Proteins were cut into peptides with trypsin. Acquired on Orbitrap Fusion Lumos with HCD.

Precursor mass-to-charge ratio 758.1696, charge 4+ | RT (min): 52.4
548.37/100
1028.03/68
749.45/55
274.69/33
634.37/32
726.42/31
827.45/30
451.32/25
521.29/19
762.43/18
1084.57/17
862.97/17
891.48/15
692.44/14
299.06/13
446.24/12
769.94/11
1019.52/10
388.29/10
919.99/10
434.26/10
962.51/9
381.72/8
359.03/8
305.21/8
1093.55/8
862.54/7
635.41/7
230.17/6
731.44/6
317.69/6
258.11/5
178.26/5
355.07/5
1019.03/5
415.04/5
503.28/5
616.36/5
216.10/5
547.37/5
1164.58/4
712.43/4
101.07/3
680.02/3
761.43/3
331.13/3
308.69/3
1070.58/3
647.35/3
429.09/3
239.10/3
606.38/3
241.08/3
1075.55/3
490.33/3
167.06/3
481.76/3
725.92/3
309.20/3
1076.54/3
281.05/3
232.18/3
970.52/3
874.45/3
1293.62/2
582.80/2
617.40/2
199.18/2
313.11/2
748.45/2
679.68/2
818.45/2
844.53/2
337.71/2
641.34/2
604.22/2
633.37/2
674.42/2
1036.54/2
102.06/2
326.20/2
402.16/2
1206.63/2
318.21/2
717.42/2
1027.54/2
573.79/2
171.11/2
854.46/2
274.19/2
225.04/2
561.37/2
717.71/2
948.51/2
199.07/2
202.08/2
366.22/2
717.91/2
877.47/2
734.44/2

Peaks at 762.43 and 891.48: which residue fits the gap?
Subtraction gives 129.05, which matches the residue mass of glutamate (E) (129.04).

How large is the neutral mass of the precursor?
Computed: 3028.649 Da. Method: (m/z − 1.00728) × 4.

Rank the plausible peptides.
[TMTpro]-ESLQEAGK[TMTpro]SDANTDLIGGSPK[TMTpro]
Confidence: 99%

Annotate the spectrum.
mz,ion
101.07,immonium Q
102.06,immonium E
171.11,internal IG
202.08,internal GGS
216.10,internal NT
258.11,internal QE
274.69,y_2++
305.21,intact tag
309.20,y_3-H2O++
313.11,internal NTD-H2O
318.21,y_3++
331.13,internal NTD
337.71,y_4-H2O++
366.22,y_5-H2O++
402.16,internal DANT
434.26,b_1
451.32,y_1
490.33,internal GK[TMTpro]
503.28,b_2-H2O
521.29,b_2
548.37,y_2
561.37,internal AGK[TMTpro]
606.38,a_3
616.36,b_3-H2O
617.40,y_3-H2O
634.37,b_3
635.41,y_3
674.42,y_4-H2O
717.42,b_8-H2O++
717.91,b_8-NH3++
726.42,b_8++
731.44,y_5-H2O
734.44,a_4
749.45,y_5
761.43,b_9-NH3++
762.43,b_4
769.94,b_9++
818.45,b_10-H2O++
827.45,b_10++
844.53,y_6-H2O
854.46,b_11-NH3++
862.54,y_6
862.97,b_11++
874.45,b_5-NH3
891.48,b_5
919.99,b_12++
962.51,b_6
970.52,b_13++
1019.03,b_14-H2O++
1019.52,b_14-H2O++ iso1
1028.03,b_14++
1084.57,b_15++

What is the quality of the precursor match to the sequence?
The calculated m/z is 758.1697, so the error is -0.2 ppm.

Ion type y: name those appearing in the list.
y1, y2, y3, y5 and y6.